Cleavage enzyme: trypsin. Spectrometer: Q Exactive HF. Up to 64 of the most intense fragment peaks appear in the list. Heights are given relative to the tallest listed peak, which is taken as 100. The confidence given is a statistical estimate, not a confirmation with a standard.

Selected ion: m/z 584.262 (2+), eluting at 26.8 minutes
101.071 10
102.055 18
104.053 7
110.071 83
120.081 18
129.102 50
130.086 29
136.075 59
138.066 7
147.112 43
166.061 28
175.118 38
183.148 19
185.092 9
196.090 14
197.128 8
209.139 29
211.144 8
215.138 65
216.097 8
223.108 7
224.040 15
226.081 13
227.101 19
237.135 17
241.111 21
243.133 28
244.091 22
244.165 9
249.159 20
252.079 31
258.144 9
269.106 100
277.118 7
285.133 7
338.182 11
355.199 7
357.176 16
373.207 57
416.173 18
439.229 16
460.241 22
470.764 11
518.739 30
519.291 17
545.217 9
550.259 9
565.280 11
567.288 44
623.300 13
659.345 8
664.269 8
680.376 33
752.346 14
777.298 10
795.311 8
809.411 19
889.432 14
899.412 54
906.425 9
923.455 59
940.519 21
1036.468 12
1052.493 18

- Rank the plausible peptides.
  MHFEYSPEK
Certainty: near certain
Other contenders: none found

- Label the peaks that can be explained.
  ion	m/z
y1+	147.112
y3+	373.207
y4+	460.241
y5+	623.300
y6+	752.346
y7+	899.412
y8+	1036.468
y8++	518.739
b2+	269.106
b3+	416.173
b4+	545.217
b6+	795.311
y1-H2O+	129.102
y1-NH3+	130.086
y2-H2O+	258.144
y3-H2O+	355.199
b6-H2O+	777.298
a2+	241.111
internal-SP	185.092
internal-PE	227.101
internal-FE	277.118
internal-HF	285.133
imm E	102.055
imm M	104.053
imm H	110.071
imm F	120.081
imm Y	136.075